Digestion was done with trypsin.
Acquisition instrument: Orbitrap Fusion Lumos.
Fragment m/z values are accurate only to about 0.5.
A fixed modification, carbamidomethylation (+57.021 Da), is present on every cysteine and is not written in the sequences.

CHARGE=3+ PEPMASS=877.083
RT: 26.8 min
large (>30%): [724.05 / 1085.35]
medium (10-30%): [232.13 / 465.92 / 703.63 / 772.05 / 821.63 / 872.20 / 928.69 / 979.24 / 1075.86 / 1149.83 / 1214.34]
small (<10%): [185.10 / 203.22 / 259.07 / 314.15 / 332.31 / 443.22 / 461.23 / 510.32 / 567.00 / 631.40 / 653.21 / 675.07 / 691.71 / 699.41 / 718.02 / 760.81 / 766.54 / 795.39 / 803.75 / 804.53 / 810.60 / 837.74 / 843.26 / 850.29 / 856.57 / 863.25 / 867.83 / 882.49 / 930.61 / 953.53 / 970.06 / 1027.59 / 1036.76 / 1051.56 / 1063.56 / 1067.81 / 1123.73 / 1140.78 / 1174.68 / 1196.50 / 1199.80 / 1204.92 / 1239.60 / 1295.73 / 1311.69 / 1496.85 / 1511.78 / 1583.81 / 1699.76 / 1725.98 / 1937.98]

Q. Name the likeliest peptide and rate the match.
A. TTEEPDTLTVHGSESDLRGASVDGR - 0.99

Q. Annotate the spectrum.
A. 232.13 = y2, 930.61 = y9, 465.92 = y9^2, 567.00 = y11^2, 675.07 = y13^2, 703.63 = y14^2, 772.05 = y15^2, 821.63 = y16^2, 872.20 = y17^2, 928.69 = y18^2, 979.24 = y19^2, 653.21 = y19^3, 1036.76 = y20^2, 1085.35 = y21^2, 724.05 = y21^3, 1149.83 = y22^2, 1214.34 = y23^2, 203.22 = b2, 332.31 = b3, 461.23 = b4, 1699.76 = b16, 850.29 = b16^2, 1199.80 = b23^2, 970.06 = y19-H2O^2, 1140.78 = y22-H2O^2, 185.10 = b2-H2O, 314.15 = b3-H2O, 443.22 = b4-H2O, 1196.50 = a11